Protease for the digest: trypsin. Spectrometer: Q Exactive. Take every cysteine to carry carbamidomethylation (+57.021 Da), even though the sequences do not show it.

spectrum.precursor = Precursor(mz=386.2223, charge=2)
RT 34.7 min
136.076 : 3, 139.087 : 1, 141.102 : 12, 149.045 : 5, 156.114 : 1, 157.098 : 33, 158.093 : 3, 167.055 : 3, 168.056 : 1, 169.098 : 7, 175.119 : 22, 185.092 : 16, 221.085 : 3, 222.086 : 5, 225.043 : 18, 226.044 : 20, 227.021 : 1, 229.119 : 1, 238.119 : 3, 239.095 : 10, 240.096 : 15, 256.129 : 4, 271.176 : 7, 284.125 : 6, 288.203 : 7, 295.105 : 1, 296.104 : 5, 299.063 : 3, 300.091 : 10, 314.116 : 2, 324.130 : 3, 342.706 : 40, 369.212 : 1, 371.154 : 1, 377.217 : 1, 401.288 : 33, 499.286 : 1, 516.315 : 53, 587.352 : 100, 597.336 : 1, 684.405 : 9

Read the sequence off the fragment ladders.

The 2+ precursor ion, m/z 386.2223, has neutral mass 770.430 Da.

y series, C-terminal residue first, counted from water plus a proton (19.018):
y1 175.119: +156.101 = R
y2 288.203: +113.084 = L/I
y3 401.288: +113.085 = L/I
y4 516.315: +115.027 = D
y5 587.352: +71.037 = A
y6 684.405: +97.053 = P
Remaining mass between the last y ion and MH+: 87.03 = S

b ions, from the N-terminus, starting at a proton (1.007):
b2 185.092: +184.085 = a gap that could be P + S
b3 256.129: +71.037 = A
b4 371.154: +115.025 = D
MH+ minus water minus the last b ion: 382.27 = a stretch of undetermined residues

Peptide match SPADILR; calc. mass 770.429 Da. The steps do not tell L from I, so the letters chosen there are not shown by the ladders.

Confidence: 99%
Assigned peaks:
- 141.102: internal-PA-CO
- 157.098: a2
- 158.093: y1-NH3
- 169.098: internal-PA
- 175.119: y1
- 185.092: b2
- 229.119: internal-DI
- 238.119: b3-H2O
- 256.129: b3
- 271.176: y2-NH3
- 284.125: internal-PAD
- 288.203: y2
- 342.706: y6^2+
- 371.154: b4
- 377.217: parent-H2O^2+
- 401.288: y3
- 499.286: y4-NH3
- 516.315: y4
- 587.352: y5
- 684.405: y6